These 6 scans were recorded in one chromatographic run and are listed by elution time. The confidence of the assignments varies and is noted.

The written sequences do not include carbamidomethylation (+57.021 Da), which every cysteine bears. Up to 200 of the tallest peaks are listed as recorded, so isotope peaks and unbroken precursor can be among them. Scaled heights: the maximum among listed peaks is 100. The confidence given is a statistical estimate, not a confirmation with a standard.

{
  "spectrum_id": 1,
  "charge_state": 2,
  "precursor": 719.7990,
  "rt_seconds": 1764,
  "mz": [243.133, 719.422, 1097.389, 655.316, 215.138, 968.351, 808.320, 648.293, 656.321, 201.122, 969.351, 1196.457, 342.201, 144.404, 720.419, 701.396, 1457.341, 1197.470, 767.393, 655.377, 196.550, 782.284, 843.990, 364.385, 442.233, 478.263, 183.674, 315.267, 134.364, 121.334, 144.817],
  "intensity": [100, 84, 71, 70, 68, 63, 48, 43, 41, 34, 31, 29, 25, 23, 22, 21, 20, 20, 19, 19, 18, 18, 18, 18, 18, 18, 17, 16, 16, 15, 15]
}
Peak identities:
m/z 648.29: y6
m/z 808.32: y7
m/z 968.35: y8
m/z 1097.39: y9
m/z 1196.46: y10
m/z 243.13: b2
m/z 342.20: b3
m/z 215.14: a2
m/z 969.35: y8 13C
m/z 1197.47: y10 13C
Candidates:
1) IEVECCSAEEGR 90%
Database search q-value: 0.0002
Protein match: Nicotinate-nucleotide pyrophosphorylase [carboxylating] (QPRT, A0A671TKI3)
Precursor neutral mass: 1437.583 Da
Residues the ladder does not order: I1-E2, S7-R12

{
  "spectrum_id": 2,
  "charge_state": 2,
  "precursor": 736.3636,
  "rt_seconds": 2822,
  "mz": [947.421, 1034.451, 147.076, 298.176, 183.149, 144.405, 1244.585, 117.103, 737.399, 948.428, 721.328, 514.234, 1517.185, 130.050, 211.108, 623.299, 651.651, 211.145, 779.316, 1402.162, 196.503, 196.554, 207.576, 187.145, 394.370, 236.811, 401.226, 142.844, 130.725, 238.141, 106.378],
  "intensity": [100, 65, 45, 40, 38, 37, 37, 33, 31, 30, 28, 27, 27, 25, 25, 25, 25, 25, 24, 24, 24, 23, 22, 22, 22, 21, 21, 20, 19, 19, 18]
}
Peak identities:
m/z 721.33: y6
m/z 947.42: y8
m/z 1034.45: y9
m/z 1244.59: y11
m/z 211.11: b2-NH3
m/z 298.18: int PLS
m/z 948.43: y8 13C
Candidates:
1) VQPLSPESEACVR 90%
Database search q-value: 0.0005
Protein match: Ectonucleotide pyrophosphatase/phosphodiesterase 1 (enpp1, A0A671UQT9)
Precursor neutral mass: 1470.713 Da
Residues the ladder does not order: V1-Q2, P3-L4, P6-E7, S8-R13

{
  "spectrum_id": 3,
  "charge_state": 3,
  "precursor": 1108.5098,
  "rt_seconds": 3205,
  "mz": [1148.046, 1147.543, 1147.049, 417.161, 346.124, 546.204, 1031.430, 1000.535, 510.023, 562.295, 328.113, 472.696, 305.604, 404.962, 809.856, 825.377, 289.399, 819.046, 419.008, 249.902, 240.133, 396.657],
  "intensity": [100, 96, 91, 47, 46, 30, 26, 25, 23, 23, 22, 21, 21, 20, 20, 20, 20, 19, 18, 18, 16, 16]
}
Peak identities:
m/z 1000.54: y11
m/z 1147.05: y24++
m/z 346.12: b3
m/z 417.16: b4
m/z 546.20: b5
m/z 1031.43: b9
m/z 328.11: b3-H2O
m/z 240.13: int PAA
m/z 562.30: int PPQPAA
m/z 1147.54: y24++ 13C
m/z 1148.05: y24++ 13C2
Candidates:
1) [Acetyl]-SSEAETQQQPPQPAADEESPSSPAAAASAADKK 60%
Precursor neutral mass: 3322.508 Da

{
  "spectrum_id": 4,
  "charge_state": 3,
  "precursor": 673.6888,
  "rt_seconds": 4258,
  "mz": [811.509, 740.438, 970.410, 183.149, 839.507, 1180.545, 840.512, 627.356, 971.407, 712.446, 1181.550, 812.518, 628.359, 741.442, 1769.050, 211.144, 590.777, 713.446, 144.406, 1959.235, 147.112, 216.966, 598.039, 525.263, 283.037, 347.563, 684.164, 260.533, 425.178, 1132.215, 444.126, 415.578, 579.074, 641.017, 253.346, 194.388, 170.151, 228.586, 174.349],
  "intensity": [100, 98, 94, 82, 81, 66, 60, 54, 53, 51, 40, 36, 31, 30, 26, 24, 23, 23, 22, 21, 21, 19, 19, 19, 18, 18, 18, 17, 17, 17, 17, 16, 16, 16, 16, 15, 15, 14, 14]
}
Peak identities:
m/z 147.11: y1
m/z 525.26: y5
m/z 970.41: y10
m/z 1180.55: y12
m/z 590.78: y12++
m/z 627.36: b7
m/z 740.44: b8
m/z 839.51: b9
m/z 712.45: a8
m/z 811.51: a9
m/z 183.15: int PI-CO
m/z 211.14: int PI
m/z 628.36: b7 13C
m/z 713.45: a8 13C
m/z 741.44: b8 13C
m/z 812.52: a9 13C
m/z 840.51: b9 13C
m/z 971.41: y10 13C
m/z 1181.55: y12 13C
Candidates:
1) RVLSGGGLVPIGGSEDTGGYK 90%
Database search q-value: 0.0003
Protein match: Uncharacterized oxidoreductase YjmC-like (LOC115587339, A0A671UD72)
Precursor neutral mass: 2018.045 Da
Residues the ladder does not order: R1-G7, P10-I11, G12-D16, T17-Y20

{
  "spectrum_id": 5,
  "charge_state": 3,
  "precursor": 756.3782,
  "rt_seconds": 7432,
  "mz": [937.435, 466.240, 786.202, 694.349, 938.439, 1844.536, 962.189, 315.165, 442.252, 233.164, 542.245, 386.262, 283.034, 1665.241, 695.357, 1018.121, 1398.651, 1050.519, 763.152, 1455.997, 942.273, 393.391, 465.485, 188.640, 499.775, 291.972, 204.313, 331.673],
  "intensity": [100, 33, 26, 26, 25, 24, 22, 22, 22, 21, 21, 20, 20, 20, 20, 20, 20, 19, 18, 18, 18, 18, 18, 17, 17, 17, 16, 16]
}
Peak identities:
m/z 466.24: y3
m/z 694.35: y5
m/z 695.36: y5 13C
Candidates:
1) GPEGYRITELRDWLDQYR 60%
Precursor neutral mass: 2266.113 Da

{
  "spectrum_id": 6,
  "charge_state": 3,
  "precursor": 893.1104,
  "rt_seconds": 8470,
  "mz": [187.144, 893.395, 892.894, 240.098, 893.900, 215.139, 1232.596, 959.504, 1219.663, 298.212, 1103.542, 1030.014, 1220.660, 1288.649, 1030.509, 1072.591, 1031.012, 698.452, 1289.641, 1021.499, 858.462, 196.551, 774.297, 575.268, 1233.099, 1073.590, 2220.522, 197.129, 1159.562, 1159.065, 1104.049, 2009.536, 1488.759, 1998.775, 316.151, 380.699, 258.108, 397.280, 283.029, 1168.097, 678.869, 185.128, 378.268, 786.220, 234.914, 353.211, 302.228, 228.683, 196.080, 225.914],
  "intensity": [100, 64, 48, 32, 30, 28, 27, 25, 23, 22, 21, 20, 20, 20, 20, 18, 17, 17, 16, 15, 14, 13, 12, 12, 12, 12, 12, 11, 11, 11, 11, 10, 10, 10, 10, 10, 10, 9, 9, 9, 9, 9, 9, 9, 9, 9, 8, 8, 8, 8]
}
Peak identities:
m/z 858.46: y7
m/z 959.50: y8
m/z 1072.59: y9
m/z 1219.66: y10
m/z 678.87: y11++
m/z 1030.01: y17++
m/z 1103.54: y18++
m/z 1288.65: y21++
m/z 215.14: b2
m/z 1021.50: y17-NH3++
m/z 1159.07: y19-NH3++
m/z 197.13: b2-H2O
m/z 187.14: a2
m/z 240.10: int EQ-H2O
m/z 258.11: int EQ
m/z 316.15: int SLD
m/z 1030.51: y17++ 13C
m/z 1031.01: y17++ 13C2
m/z 1073.59: y9 13C
m/z 1104.05: y18++ 13C
m/z 1159.56: y19-NH3++ 13C
m/z 1220.66: y10 13C
Candidates:
1) TIEQFSLDICNHFLTSFNHVVR 90%
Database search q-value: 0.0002
Protein match: Uricase (uox, A0A671YRD6)
Precursor neutral mass: 2676.309 Da
Residues the ladder does not order: E3-Q4, S6-N11, S16-R22

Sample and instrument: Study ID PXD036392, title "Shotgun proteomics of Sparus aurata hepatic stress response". Taxon: Sparus aurata. Label-free shotgun proteomics of gilthead seabream liver to characterise the hepatic stress response. Three separate trials (overcrowding, repeated net handling with air exposure, and hypoxia) each compared a control group with a challenged group in triplicate tanks, with two fish sampled per tank. Conditions of this sample: material: liver; trial: net handling; time: 45 days. Enzymatic digestion was performed using trypsin. The mass spectrometer was Q Exactive.